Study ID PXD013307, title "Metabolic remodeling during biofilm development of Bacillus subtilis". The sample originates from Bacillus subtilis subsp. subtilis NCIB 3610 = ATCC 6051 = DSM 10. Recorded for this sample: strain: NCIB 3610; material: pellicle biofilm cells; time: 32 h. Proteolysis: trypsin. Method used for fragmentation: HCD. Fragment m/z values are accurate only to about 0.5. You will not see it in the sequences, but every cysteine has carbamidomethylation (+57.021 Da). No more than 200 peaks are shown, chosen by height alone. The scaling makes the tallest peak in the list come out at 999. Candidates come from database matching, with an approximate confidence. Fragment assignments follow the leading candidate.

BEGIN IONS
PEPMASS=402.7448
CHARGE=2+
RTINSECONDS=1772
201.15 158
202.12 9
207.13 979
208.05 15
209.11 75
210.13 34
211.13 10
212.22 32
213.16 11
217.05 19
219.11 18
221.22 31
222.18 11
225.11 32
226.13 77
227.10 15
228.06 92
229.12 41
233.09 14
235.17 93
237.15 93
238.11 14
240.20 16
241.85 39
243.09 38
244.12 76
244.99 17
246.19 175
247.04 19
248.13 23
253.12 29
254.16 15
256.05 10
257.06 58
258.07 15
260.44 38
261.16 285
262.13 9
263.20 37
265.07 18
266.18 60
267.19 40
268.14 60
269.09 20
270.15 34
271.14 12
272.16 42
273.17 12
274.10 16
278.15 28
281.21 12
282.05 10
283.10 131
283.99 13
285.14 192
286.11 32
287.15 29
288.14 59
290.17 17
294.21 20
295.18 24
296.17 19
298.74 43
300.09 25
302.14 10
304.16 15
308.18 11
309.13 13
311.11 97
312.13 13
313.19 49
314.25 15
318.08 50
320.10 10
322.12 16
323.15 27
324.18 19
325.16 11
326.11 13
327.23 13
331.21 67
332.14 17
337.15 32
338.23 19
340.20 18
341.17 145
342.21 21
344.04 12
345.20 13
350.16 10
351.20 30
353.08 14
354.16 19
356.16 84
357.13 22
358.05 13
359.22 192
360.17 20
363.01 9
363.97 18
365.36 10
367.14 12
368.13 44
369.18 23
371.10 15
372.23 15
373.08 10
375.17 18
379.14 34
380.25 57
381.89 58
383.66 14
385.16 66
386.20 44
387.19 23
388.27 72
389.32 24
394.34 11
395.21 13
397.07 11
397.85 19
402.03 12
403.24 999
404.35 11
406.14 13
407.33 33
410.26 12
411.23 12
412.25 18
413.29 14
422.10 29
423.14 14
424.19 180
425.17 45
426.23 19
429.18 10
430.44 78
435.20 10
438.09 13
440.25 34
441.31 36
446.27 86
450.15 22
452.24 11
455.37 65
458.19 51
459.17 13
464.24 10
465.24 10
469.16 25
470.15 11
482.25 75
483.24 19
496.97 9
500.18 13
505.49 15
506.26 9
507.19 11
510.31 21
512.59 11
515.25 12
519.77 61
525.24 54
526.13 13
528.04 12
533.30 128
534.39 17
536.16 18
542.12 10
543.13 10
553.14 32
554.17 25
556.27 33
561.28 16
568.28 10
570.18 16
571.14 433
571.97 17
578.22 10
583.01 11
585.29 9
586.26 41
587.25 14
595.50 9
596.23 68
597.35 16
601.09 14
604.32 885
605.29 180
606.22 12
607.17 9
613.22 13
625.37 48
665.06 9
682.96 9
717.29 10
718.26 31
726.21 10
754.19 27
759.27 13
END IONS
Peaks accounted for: y2 +VK (246.19) | y4 +SL (446.27) | y5 +S (533.30) | y6 +A (604.32) | b2 +SI (201.15) | b3 +A (272.16) | a3 (244.12) | b4-H2O or y3-H2O (341.17) | y3 or b4 (359.22) | y5 isotope (534.39) | y6 isotope (605.29)
Interpretation: SIASSLVK
Conf.: very strong, 98%
Next best: nothing close
PTMs: none
Chemical formula: C35H65N9O12
Calculated mass: 803.4753 Da
Intensity explained: 21%
Bond coverage: 4 of 7
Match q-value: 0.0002
From protein: Carbamoyl phosphate synthase arginine-specific small chain (carA, P36838)
Precursor neutral mass: 803.475 Da
Order taken from the database: S1-I2, S5-L6, V7-K8